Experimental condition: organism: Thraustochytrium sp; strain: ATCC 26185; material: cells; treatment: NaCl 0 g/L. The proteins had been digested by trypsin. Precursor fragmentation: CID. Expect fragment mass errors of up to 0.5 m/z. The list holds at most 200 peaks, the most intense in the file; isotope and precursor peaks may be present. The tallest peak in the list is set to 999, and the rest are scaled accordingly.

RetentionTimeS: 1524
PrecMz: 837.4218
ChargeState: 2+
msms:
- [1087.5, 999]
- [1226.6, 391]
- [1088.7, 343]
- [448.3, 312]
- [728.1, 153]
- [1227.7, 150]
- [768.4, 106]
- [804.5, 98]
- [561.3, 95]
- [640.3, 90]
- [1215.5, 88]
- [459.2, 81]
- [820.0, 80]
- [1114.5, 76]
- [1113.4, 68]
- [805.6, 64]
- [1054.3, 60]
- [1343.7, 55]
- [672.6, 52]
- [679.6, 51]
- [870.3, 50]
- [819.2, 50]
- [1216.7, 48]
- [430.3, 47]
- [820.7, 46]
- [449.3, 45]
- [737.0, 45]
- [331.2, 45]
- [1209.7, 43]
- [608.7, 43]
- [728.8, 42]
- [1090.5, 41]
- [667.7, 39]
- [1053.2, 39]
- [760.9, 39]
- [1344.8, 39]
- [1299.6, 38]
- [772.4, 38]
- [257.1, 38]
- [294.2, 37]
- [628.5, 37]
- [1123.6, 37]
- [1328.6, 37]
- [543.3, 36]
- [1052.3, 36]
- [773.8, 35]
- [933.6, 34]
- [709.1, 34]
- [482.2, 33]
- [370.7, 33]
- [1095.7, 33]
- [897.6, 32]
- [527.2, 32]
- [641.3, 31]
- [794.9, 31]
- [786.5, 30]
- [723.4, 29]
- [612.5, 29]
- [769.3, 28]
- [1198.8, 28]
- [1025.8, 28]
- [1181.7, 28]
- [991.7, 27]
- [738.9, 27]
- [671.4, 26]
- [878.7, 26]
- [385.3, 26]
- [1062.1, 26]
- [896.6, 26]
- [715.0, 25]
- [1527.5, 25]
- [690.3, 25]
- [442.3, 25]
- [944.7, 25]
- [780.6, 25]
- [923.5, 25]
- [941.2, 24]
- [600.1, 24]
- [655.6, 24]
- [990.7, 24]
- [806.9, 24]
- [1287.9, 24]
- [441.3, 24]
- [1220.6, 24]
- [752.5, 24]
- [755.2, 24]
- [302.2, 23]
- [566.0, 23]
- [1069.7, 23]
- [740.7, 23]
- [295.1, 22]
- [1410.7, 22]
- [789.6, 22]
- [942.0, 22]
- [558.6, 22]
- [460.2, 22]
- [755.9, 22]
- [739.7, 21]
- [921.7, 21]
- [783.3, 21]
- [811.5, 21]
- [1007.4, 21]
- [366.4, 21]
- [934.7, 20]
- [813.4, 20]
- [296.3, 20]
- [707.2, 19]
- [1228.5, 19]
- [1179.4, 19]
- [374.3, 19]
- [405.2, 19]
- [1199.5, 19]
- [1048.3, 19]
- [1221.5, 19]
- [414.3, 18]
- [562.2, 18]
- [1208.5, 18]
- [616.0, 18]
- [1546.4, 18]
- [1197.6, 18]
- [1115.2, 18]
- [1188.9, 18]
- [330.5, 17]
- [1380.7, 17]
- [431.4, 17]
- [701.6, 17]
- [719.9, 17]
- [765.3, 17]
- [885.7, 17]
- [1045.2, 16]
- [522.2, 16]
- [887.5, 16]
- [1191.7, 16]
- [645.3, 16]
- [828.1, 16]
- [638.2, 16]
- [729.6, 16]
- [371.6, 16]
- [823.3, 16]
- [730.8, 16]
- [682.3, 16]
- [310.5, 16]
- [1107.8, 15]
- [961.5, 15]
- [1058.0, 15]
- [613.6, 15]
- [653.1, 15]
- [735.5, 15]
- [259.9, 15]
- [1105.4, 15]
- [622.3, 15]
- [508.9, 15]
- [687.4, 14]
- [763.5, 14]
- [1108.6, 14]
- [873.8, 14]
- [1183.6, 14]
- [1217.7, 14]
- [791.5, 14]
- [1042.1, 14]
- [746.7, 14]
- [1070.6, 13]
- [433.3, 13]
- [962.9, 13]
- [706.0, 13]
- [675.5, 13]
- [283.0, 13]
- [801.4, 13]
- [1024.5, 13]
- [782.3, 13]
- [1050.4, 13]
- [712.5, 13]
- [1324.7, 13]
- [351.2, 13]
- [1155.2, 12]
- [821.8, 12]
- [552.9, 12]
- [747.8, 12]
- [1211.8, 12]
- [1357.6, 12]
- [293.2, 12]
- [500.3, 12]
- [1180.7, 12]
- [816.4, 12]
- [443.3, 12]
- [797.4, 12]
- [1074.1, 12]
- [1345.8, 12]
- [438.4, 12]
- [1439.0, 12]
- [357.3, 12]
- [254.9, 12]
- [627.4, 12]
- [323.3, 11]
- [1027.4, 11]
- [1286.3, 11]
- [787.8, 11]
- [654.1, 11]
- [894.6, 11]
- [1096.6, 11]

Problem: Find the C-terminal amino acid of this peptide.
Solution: Lysine (K).

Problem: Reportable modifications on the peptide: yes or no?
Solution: No reportable modification.

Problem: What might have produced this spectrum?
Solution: MAQGAKPGEGGELPGFK
P(correct): 0.99

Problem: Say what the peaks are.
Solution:
294.2  y2
331.2  b3
430.3  y4-H2O
431.4  y4-H2O isotope
441.3  b5-H2O
442.3  b5-NH3
448.3  y4
449.3  y4 isotope
459.2  b5
460.2  b5 isotope
543.3  y5-H2O
561.3  y5
562.2  y5 isotope
690.3  y6
723.4  b8-H2O
786.5  y8-H2O
804.5  y8
805.6  y8 isotope
1087.5  y11
1215.5  y12
1216.7  y12 isotope
1226.6  b13
1227.7  b13 isotope
1343.7  y14
1344.8  y14 isotope

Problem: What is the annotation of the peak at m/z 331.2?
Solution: The ion b3 accounts for m/z 331.2: the first 3 residues (MAQ), charge 1+.

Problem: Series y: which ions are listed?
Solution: y2, y4, y5, y6, y8, y11, y12 and y14.

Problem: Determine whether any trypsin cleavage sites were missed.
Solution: No.

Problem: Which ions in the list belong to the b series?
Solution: b3, b5 and b13.